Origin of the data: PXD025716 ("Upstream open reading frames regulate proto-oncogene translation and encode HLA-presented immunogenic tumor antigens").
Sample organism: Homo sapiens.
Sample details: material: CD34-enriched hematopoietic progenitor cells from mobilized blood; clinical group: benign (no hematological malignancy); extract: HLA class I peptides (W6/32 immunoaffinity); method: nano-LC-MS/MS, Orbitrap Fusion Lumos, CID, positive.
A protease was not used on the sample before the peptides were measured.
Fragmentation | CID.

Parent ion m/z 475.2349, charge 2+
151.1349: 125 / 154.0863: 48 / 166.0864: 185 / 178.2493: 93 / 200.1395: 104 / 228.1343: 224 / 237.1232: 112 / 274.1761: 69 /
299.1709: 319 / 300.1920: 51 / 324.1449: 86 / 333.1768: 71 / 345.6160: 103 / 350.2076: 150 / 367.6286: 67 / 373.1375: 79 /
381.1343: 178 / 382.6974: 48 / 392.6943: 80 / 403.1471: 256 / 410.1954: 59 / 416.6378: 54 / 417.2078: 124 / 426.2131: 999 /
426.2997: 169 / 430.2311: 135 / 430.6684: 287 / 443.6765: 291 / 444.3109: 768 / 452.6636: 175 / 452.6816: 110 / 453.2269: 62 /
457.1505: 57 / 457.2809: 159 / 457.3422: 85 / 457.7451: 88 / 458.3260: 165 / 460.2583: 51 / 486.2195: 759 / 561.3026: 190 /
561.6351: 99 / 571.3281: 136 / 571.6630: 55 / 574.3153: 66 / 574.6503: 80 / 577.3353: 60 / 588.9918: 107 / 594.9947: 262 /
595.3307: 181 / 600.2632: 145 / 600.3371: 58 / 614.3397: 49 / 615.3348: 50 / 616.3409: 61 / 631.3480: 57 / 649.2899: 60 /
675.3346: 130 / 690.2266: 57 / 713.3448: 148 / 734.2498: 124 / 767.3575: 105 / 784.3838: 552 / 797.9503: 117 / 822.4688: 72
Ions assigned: y1 at 166.0864 | y2 at 237.1232 | y3 at 350.2076 | y5 at 577.3353 | b4 at 373.1375 | b5 at 486.2195 | b6 at 600.2632 | b7 at 713.3448 | b8 at 784.3838 | y6-NH3 at 675.3346 | b8-NH3 at 767.3575 | NIA internal at 299.1709
Best match: GEADINIAF, probability 0.99
Modifications: none
Monoisotopic mass: 948.4553 Da
Share of listed intensity explained: 27%
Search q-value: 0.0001
Protein's organism: Homo sapiens
Observed mass: 948.455 Da
Stretches of unproven order: G1-D4